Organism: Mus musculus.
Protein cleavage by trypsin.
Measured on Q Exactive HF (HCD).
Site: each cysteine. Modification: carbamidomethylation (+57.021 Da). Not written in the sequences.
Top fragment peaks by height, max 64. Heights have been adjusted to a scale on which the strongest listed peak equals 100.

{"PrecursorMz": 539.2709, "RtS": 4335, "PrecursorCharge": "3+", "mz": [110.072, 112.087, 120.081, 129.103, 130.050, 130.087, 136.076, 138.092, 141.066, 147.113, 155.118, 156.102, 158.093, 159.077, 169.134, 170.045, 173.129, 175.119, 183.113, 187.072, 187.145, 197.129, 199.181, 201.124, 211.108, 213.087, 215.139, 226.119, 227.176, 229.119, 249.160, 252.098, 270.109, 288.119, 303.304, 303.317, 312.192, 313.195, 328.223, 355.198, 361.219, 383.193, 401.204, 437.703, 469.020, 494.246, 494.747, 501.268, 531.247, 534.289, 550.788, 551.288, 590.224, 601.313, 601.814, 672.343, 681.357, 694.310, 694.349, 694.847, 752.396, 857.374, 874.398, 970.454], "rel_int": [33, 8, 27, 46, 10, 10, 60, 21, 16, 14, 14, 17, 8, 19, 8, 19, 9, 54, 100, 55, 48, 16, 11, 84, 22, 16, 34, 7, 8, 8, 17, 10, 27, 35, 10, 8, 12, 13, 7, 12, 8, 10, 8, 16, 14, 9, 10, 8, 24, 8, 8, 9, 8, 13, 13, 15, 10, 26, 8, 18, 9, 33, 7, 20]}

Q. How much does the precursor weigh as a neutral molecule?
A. Take the m/z, subtract 1.00728, multiply what remains by 3, and you get 1614.791 Da.

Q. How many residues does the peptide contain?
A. Its length is 13 residues.

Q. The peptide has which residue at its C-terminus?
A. Arginine [R].

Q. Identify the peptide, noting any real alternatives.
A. EVGETLLYYGCRR - very strong, 99%

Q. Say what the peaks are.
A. 201.124 is a2, 136.076 is imm(Y), 175.119 is y1, 288.119 is internal-GET, 857.374 is y6-NH3, 270.109 is internal-GET-H2O, 694.310 is y5-NH3, 531.247 is y4-NH3, 211.108 is b2-H2O, 970.454 is y7-NH3, 437.703 is y6++, 601.814 is y9++ isotope, 601.313 is y9++, 494.747 is y7++ isotope, 494.246 is y7++, 551.288 is y8++ isotope, 158.093 is y1-NH3, 112.087 is imm(R-NH3), 550.788 is y8++, 694.349 is y11++, 401.204 is internal-GETL, 229.119 is b2, 328.223 is internal-TLL, 874.398 is y6

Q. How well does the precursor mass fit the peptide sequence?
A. The theoretical m/z is 539.2681, which gives an error of +5.2 ppm.

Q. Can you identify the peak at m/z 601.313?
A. The identity of the m/z 601.313 peak is y9++: the last 9 residues (TLLYYGCRR), charge 2+.

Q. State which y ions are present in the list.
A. y1, y6, y7, y8, y9 and y11.

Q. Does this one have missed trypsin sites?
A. Missed cleavage count: 1; located after R12.